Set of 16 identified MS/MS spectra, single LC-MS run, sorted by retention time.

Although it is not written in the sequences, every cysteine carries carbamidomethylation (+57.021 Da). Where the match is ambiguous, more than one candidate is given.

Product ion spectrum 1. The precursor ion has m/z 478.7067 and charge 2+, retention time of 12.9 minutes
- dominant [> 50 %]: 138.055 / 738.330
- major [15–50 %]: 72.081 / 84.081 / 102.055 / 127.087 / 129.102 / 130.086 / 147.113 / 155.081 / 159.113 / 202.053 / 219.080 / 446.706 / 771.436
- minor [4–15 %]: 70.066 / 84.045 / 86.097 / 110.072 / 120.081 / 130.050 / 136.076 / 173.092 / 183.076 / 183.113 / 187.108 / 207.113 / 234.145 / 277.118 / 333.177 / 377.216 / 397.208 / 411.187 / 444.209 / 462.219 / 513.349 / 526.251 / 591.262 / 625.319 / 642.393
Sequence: AM[Oxidation]FEEGEK [0.99]
Peak labels: [(147.113, "y1+ +K"), (333.177, "y3+ +GE"), (462.219, "y4+ +E"), (591.262, "y5+ +E"), (738.330, "y6+ +F"), (219.080, "b2+ +AM[Oxidation]"), (129.102, "y1-H2O+"), (130.086, "y1-NH3+"), (444.209, "y4-H2O+"), (155.081, "b2-CH4SO+"), (446.706, "prec-CH4SO++"), (84.045, "immonium E-H2O"), (84.081, "immonium K-NH3"), (102.055, "immonium E"), (120.081, "immonium F")]

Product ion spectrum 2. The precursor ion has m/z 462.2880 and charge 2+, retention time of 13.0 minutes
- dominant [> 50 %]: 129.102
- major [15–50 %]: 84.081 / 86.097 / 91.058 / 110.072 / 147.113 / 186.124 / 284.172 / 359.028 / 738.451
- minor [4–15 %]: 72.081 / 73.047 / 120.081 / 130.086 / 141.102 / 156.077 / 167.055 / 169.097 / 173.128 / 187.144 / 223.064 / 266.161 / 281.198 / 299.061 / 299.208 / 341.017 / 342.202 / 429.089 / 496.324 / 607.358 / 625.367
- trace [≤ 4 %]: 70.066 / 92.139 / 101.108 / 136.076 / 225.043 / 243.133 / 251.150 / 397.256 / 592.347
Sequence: GKIEVIHK [0.99]
Peak labels: [(147.113, "y1+ +K"), (284.172, "y2+ +H"), (397.256, "y3+ +I"), (496.324, "y4+ +V"), (625.367, "y5+ +E"), (738.451, "y6+ +I"), (186.124, "b2+ +GK"), (299.208, "b3+ +I"), (129.102, "y1-H2O+"), (130.086, "y1-NH3+"), (266.161, "y2-H2O+"), (607.358, "y5-H2O+"), (169.097, "b2-NH3+"), (281.198, "b3-H2O+"), (342.202, "int(IEV)"), (72.081, "immonium V"), (84.081, "immonium K-NH3"), (86.097, "immonium L/I"), (101.108, "immonium K"), (110.072, "immonium H")]

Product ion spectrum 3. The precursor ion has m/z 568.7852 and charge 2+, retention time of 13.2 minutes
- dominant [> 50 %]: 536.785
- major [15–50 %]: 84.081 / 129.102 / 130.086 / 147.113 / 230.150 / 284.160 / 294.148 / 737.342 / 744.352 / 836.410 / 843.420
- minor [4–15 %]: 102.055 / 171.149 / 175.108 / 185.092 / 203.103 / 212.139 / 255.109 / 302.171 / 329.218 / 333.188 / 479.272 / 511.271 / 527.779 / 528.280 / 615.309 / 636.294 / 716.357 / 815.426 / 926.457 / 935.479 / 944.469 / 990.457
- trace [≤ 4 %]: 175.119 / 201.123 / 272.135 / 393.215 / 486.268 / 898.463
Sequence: DRTIEEVM[Oxidation]K [0.99]
Peak labels: [(147.113, "y1+ +K"), (294.148, "y2+ +M[Oxidation]"), (393.215, "y3+ +V"), (511.271, "y8++"), (272.135, "b2+ +DR"), (486.268, "b4+ +TI"), (615.309, "b5+ +E"), (744.352, "b6+ +E"), (843.420, "b7+ +V"), (990.457, "b8+ +M[Oxidation]"), (129.102, "y1-H2O+"), (130.086, "y1-NH3+"), (230.150, "y2-CH4SO+"), (329.218, "y3-CH4SO+"), (479.272, "y8-CH4SO++"), (255.109, "b2-NH3+"), (926.457, "b8-CH4SO+"), (716.357, "a6+"), (815.426, "a7+"), (536.785, "prec-CH4SO++"), (84.081, "immonium K-NH3"), (102.055, "immonium E")]

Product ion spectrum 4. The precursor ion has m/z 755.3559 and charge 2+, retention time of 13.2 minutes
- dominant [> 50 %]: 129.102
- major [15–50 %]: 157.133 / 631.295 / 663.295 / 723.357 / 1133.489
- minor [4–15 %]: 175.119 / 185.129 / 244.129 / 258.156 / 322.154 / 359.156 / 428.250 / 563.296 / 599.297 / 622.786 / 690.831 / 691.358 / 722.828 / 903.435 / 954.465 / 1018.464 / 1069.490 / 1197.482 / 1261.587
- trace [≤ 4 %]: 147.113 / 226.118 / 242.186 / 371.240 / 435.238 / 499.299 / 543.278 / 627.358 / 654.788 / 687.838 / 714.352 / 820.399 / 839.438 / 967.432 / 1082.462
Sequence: AIKDDM[Oxidation]EQQLM[Oxidation]R [0.99]
Peak labels: [(175.119, "y1+ +R"), (322.154, "y2+ +M[Oxidation]"), (435.238, "y3+ +L"), (563.296, "y4+ +Q"), (691.358, "y5+ +Q"), (820.399, "y6+ +E"), (967.432, "y7+ +M[Oxidation]"), (1082.462, "y8+ +D"), (1197.482, "y9+ +D"), (663.295, "y10++ +K"), (185.129, "b2+ +AI"), (428.250, "b4+ +KD"), (543.278, "b5+ +D"), (258.156, "y2-CH4SO+"), (371.240, "y3-CH4SO+"), (499.299, "y4-CH4SO+"), (627.358, "y5-CH4SO+"), (903.435, "y7-CH4SO+"), (1018.464, "y8-CH4SO+"), (1133.489, "y9-CH4SO+"), (1261.587, "y10-CH4SO+"), (631.295, "y10-CH4SO++"), (654.788, "y10-NH3++"), (157.133, "a2+"), (723.357, "prec-CH4SO++"), (359.156, "int(KDD)")]

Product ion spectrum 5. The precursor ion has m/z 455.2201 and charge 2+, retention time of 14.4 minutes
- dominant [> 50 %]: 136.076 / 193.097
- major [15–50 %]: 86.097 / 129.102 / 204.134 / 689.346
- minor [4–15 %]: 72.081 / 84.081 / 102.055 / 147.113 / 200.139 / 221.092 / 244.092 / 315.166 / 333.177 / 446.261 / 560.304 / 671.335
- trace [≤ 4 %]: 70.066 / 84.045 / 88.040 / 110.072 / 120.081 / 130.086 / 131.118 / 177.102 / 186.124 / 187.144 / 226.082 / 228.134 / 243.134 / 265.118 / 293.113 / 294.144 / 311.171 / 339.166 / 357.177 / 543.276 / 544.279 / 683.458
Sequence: GYENIEGK [0.99]
Peak labels: [(147.113, "y1+ +K"), (204.134, "y2+ +G"), (333.177, "y3+ +E"), (446.261, "y4+ +I"), (560.304, "y5+ +N"), (689.346, "y6+ +E"), (221.092, "b2+ +GY"), (129.102, "y1-H2O+"), (130.086, "y1-NH3+"), (186.124, "y2-H2O+"), (315.166, "y3-H2O+"), (543.276, "y5-NH3+"), (671.335, "y6-H2O+"), (193.097, "a2+"), (200.139, "int(NI-CO)"), (226.082, "int(EN-H2O)"), (228.134, "int(NI)"), (243.134, "int(IE)"), (244.092, "int(EN)"), (265.118, "int(YE-CO)"), (293.113, "int(YE)"), (339.166, "int(ENI-H2O)"), (357.177, "int(ENI)"), (84.045, "immonium E-H2O"), (84.081, "immonium K-NH3"), (86.097, "immonium L/I"), (102.055, "immonium E"), (136.076, "immonium Y")]

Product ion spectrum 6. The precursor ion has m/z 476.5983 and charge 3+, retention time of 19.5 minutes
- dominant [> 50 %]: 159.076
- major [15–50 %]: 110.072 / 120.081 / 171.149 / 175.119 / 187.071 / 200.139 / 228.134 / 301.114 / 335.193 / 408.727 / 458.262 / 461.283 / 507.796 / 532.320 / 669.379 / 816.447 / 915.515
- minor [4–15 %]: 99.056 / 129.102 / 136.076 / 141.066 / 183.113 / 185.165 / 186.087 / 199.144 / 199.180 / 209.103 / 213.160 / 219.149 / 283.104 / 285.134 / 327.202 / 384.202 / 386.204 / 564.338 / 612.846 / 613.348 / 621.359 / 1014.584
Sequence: DANIVVFHAGTKR [0.99]
Peak labels: [(175.119, "y1+ +R"), (461.283, "y4+ +GTK"), (532.320, "y5+ +A"), (669.379, "y6+ +H"), (335.193, "y6++"), (816.447, "y7+ +F"), (408.727, "y7++"), (915.515, "y8+ +V"), (458.262, "y8++"), (1014.584, "y9+ +V"), (507.796, "y9++"), (564.338, "y10++ +I"), (621.359, "y11++ +N"), (187.071, "b2+ +DA"), (301.114, "b3+ +N"), (612.846, "y11-NH3++"), (283.104, "b3-H2O+"), (159.076, "a2+"), (171.149, "int(VV-CO)"), (185.165, "int(IV-CO)"), (186.087, "int(AN)"), (199.144, "int(VV)"), (200.139, "int(NI-CO)"), (209.103, "int(HA)"), (213.160, "int(IV)"), (228.134, "int(NI)"), (285.134, "int(FH)"), (327.202, "int(NIV)"), (384.202, "int(VFH)"), (110.072, "immonium H"), (120.081, "immonium F"), (613.348, "y11-NH3++ 13C")]

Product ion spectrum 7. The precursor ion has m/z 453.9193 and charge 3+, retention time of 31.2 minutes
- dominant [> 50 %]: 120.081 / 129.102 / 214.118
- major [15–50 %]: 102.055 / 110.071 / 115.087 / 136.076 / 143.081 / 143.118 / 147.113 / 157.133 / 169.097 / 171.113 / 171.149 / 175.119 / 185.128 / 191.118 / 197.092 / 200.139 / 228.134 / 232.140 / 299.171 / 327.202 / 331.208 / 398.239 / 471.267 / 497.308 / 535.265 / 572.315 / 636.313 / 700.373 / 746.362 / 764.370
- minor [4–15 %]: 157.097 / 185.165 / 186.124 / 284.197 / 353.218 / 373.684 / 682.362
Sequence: VNLAVVGATGM[Oxidation]VGR [0.99]
Peak labels: [(175.119, "y1+ +R"), (232.140, "y2+ +G"), (331.208, "y3+ +V"), (535.265, "y5+ +GM[Oxidation]"), (636.313, "y6+ +T"), (764.370, "y8+ +GA"), (214.118, "b2+ +VN"), (327.202, "b3+ +L"), (398.239, "b4+ +A"), (497.308, "b5+ +V"), (471.267, "y5-CH4SO+"), (572.315, "y6-CH4SO+"), (700.373, "y8-CH4SO+"), (746.362, "y8-H2O+"), (373.684, "y8-H2O++"), (197.092, "b2-NH3+"), (186.124, "a2+"), (228.134, "int(VGA)"), (284.197, "int(LAV)"), (299.171, "int(NLA)")]

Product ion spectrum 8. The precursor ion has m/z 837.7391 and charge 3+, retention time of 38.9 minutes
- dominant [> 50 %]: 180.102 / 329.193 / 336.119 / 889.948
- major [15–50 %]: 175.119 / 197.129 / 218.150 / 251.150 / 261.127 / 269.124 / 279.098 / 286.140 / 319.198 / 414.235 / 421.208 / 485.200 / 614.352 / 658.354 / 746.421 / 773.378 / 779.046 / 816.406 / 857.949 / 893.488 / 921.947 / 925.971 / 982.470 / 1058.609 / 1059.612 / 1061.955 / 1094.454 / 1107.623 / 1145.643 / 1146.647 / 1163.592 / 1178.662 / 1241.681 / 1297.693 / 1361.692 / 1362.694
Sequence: YDGLVEACGGKPTPGIGFAM[Oxidation]GLER [0.90]
Peak labels: [(175.119, "y1+ +R"), (1163.592, "y11+"), (1361.692, "y13+ +PT"), (982.470, "y19++"), (279.098, "b2+ +YD"), (336.119, "b3+ +G"), (1297.693, "y13-CH4SO+"), (816.406, "prec-CH4SO+++"), (1362.694, "y13+ 13C")]
Apparently also in the isolation window: HLKGEETSTNSM[Oxidation]ATIFAWTGALK/3 at m/z 837.09, with b2+ 251.150, y7+ 746.421, y8+ 893.488, y10+ 1107.623, y11+ 1178.662

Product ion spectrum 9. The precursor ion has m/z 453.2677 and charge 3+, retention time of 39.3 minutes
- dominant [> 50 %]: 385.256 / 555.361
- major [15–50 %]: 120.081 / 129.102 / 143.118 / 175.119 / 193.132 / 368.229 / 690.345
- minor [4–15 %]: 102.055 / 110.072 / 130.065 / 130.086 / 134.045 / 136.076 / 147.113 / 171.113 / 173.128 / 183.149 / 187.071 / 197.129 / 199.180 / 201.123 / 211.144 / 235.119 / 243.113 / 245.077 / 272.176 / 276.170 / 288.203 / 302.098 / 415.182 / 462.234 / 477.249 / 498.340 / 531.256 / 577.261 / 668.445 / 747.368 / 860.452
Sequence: FKDADLIGIPIR [0.99]
Peak labels: [(175.119, "y1+ +R"), (288.203, "y2+ +I"), (385.256, "y3+ +P"), (193.132, "y3++"), (498.340, "y4+ +I"), (555.361, "y5+ +G"), (668.445, "y6+ +I"), (276.170, "b2+ +FK"), (462.234, "b4+ +DA"), (577.261, "b5+ +D"), (690.345, "b6+ +L"), (860.452, "b8+ +IG"), (368.229, "y3-NH3+"), (143.118, "int(IG-CO)"), (171.113, "int(IG)"), (183.149, "int(IP-CO)"), (187.071, "int(DA)"), (211.144, "int(IP)"), (302.098, "int(DAD)"), (415.182, "int(DADL)"), (120.081, "immonium F")]

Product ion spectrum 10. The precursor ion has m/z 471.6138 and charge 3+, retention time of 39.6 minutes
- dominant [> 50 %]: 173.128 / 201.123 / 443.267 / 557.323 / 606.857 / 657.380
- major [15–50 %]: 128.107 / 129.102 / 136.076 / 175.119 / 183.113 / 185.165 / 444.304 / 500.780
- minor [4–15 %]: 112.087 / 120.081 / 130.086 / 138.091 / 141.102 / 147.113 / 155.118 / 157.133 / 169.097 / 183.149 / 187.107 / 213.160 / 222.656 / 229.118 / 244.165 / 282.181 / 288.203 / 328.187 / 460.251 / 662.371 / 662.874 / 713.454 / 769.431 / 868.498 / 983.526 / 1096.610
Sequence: VTVIDINVDRLR [0.99]
Peak labels: [(175.119, "y1+ +R"), (288.203, "y2+ +L"), (444.304, "y3+ +R"), (222.656, "y3++"), (443.267, "y7++"), (500.780, "y8++ +D"), (557.323, "y9++ +I"), (606.857, "y10++ +V"), (657.380, "y11++ +T"), (201.123, "b2+ +VT"), (868.498, "y7-NH3+"), (983.526, "y8-NH3+"), (1096.610, "y9-NH3+"), (183.113, "b2-H2O+"), (282.181, "b3-H2O+"), (173.128, "a2+"), (185.165, "int(VI-CO)"), (213.160, "int(VI)"), (229.118, "int(ID)"), (328.187, "int(VID)"), (112.087, "immonium R-NH3")]

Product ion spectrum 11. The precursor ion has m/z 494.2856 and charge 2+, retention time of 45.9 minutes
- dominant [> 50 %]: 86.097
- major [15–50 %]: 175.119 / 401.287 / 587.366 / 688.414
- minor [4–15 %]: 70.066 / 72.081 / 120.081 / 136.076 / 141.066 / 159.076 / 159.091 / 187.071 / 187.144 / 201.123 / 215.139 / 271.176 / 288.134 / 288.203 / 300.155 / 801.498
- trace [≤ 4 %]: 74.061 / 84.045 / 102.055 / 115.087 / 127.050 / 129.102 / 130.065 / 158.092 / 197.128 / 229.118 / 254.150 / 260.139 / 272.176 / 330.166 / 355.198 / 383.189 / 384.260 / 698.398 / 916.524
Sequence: ADLTWIIR [0.99]
Peak labels: [(175.119, "y1+ +R"), (288.203, "y2+ +I"), (401.287, "y3+ +I"), (587.366, "y4+ +W"), (688.414, "y5+ +T"), (801.498, "y6+ +L"), (916.524, "y7+ +D"), (187.071, "b2+ +AD"), (300.155, "b3+ +L"), (158.092, "y1-NH3+"), (271.176, "y2-NH3+"), (384.260, "y3-NH3+"), (383.189, "b4-H2O+"), (159.076, "a2+"), (187.144, "int(LT-CO)"), (197.128, "int(LT-H2O)"), (201.123, "int(DL-CO)"), (215.139, "int(LT)"), (229.118, "int(DL)"), (260.139, "int(TW-CO)"), (288.134, "int(TW)"), (330.166, "int(DLT)"), (74.061, "immonium T"), (86.097, "immonium L/I"), (159.091, "immonium W")]

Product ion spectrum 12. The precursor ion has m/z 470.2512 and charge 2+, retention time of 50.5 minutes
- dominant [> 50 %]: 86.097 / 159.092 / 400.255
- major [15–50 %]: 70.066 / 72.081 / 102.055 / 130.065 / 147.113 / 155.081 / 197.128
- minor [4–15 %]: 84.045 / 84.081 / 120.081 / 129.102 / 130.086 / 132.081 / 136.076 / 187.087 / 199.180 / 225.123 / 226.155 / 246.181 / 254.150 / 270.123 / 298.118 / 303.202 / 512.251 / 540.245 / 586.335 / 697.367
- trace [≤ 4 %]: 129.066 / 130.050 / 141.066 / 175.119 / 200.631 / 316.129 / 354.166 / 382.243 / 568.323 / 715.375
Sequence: [Gln->pyro-Glu]-QIEWPGVK [0.99]
Peak labels: [(147.113, "y1+ +K"), (246.181, "y2+ +V"), (303.202, "y3+ +G"), (400.255, "y4+ +P"), (200.631, "y4++"), (586.335, "y5+ +W"), (715.375, "y6+ +E"), (225.123, "b2+ +[Gln->pyro-Glu]-QI"), (354.166, "b3+ +E"), (540.245, "b4+ +W"), (129.102, "y1-H2O+"), (130.086, "y1-NH3+"), (382.243, "y4-H2O+"), (697.367, "y6-H2O+"), (84.045, "a1+"), (197.128, "a2+"), (512.251, "a4+"), (155.081, "int(PG)"), (254.150, "int(PGV)"), (298.118, "int(EW-H2O)"), (316.129, "int(EW)"), (70.066, "immonium P"), (72.081, "immonium V"), (84.081, "immonium K-NH3"), (86.097, "immonium L/I"), (102.055, "immonium E"), (159.092, "immonium W")]

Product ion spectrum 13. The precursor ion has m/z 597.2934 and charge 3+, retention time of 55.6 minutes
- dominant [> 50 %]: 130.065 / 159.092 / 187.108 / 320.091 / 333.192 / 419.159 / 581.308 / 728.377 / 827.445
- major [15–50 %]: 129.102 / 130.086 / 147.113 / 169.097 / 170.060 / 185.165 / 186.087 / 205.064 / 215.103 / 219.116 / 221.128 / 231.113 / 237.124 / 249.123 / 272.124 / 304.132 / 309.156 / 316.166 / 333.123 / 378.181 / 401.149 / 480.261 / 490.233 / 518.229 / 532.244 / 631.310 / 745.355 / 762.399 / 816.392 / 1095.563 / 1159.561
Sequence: VDGM[Oxidation]VIGGAM[Oxidation]VFTFWK [0.99]
Peak labels: [(147.113, "y1+ +K"), (333.192, "y2+ +W"), (480.261, "y3+ +F"), (581.308, "y4+ +T"), (728.377, "y5+ +F"), (827.445, "y6+ +V"), (1159.561, "y10+"), (215.103, "b2+ +VD"), (272.124, "b3+ +G"), (419.159, "b4+ +M[Oxidation]"), (518.229, "b5+ +V"), (631.310, "b6+ +I"), (745.355, "b8+ +GG"), (816.392, "b9+ +A"), (129.102, "y1-H2O+"), (130.086, "y1-NH3+"), (316.166, "y2-NH3+"), (1095.563, "y10-CH4SO+"), (401.149, "b4-H2O+"), (187.108, "a2+"), (490.233, "a5+"), (186.087, "int(GGA)"), (205.064, "int(GM[Oxidation])"), (221.128, "int(FT-CO)"), (231.113, "int(FT-H2O)"), (249.123, "int(FT)"), (304.132, "int(GM[Oxidation]V)"), (320.091, "int(DGM[Oxidation])"), (333.123, "int(GGAM[Oxidation])"), (159.092, "immonium W")]

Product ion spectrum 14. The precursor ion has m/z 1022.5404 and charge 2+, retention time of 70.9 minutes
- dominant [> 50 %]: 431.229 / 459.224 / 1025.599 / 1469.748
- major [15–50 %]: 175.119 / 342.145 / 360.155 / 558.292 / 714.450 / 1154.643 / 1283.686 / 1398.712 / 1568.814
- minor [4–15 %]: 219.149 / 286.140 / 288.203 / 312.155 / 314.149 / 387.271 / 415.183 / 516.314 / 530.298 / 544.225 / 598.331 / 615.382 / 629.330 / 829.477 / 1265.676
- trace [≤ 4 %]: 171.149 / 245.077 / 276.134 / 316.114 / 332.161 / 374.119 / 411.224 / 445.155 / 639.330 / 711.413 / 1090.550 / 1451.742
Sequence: QTFVVADEEPVDVVEVLR [0.98]
Peak labels: [(175.119, "y1+ +R"), (288.203, "y2+ +L"), (387.271, "y3+ +V"), (516.314, "y4+ +E"), (615.382, "y5+ +V"), (714.450, "y6+ +V"), (829.477, "y7+ +D"), (1025.599, "y9+ +PV"), (1154.643, "y10+ +E"), (1283.686, "y11+ +E"), (1398.712, "y12+ +D"), (1469.748, "y13+ +A"), (1568.814, "y14+ +V"), (1265.676, "y11-H2O+"), (1451.742, "y13-H2O+"), (360.155, "b3-NH3+"), (459.224, "b4-NH3+"), (558.292, "b5-NH3+"), (629.330, "b6-NH3+"), (245.077, "int(DE)"), (286.140, "int(VAD)"), (312.155, "int(PVD)"), (316.114, "int(ADE)"), (374.119, "int(DEE)"), (411.224, "int(PVDV)"), (415.183, "int(VADE)"), (445.155, "int(ADEE)"), (639.330, "int(PVDVVE)")]

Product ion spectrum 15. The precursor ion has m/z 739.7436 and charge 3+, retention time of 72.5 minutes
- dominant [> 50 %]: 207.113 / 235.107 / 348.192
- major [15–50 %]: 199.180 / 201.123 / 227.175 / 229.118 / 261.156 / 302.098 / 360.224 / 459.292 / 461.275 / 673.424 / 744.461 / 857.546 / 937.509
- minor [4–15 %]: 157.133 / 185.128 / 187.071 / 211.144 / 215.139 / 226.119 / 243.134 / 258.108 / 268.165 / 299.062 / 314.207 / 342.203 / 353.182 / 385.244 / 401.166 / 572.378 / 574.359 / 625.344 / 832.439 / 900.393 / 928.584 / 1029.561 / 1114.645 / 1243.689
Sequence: SFLLIADDVEGEALATLVVNK [0.99]
Peak labels: [(261.156, "y2+ +NK"), (360.224, "y3+ +V"), (459.292, "y4+ +V"), (572.378, "y5+ +L"), (673.424, "y6+ +T"), (744.461, "y7+ +A"), (857.546, "y8+ +L"), (928.584, "y9+ +A"), (1114.645, "y11+ +GE"), (1243.689, "y12+ +E"), (235.107, "b2+ +SF"), (348.192, "b3+ +L"), (461.275, "b4+ +L"), (574.359, "b5+ +I"), (207.113, "a2+"), (157.133, "int(IA-CO)"), (185.128, "int(IA)"), (187.071, "int(AD)"), (199.180, "int(LL-CO)"), (201.123, "int(VE-CO)"), (215.139, "int(TL)"), (227.175, "int(LL)"), (229.118, "int(VE)"), (258.108, "int(GEA)"), (302.098, "int(ADD)"), (314.207, "int(TLV)"), (385.244, "int(ATLV)"), (401.166, "int(ADDV)")]

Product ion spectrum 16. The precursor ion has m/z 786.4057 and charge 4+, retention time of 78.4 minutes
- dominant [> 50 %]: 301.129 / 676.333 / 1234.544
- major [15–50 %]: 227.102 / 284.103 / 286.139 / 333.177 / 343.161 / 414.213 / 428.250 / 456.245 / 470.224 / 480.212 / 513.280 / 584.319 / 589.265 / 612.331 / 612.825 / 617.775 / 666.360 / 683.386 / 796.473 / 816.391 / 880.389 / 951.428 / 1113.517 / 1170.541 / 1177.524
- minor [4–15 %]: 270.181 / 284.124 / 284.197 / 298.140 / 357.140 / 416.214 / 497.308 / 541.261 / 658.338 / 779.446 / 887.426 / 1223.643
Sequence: WNLVAVITDGTAVLGLGDIGPEAGM[Oxidation]PVM[Oxidation]EGK [0.90]
Peak labels: [(333.177, "y3+ +EGK"), (480.212, "y4+ +M[Oxidation]"), (676.333, "y6+ +PV"), (880.389, "y8+ +GM[Oxidation]"), (951.428, "y9+ +A"), (1177.524, "y11+ +PE"), (589.265, "y11++"), (1234.544, "y12+ +G"), (617.775, "y12++"), (301.129, "b2+ +WN"), (414.213, "b3+ +L"), (513.280, "b4+ +V"), (584.319, "b5+ +A"), (683.386, "b6+ +V"), (796.473, "b7+ +I"), (416.214, "y4-CH4SO+"), (612.331, "y6-CH4SO+"), (816.391, "y8-CH4SO+"), (887.426, "y9-CH4SO+"), (1113.517, "y11-CH4SO+"), (1170.541, "y12-CH4SO+"), (284.103, "b2-NH3+"), (666.360, "b6-NH3+"), (779.446, "b7-NH3+"), (1223.643, "b12-H2O+"), (227.102, "int(PE)"), (270.181, "int(VAV)"), (284.124, "int(GPE)"), (284.197, "int(LVA)"), (286.139, "int(LGD)"), (298.140, "int(PEA)"), (343.161, "int(GLGD)")]

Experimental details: Sample conditions: organism: SEM1b microbial consortium (Ruminiclostridium thermocellum, Coprothermobacter proteolyticus, Methanothermobacter thermautotrophicus and others); material: cells from culture; medium: spruce cellulose medium; time: 23 h. Cleaved with trypsin. Setup: Q Exactive, HCD.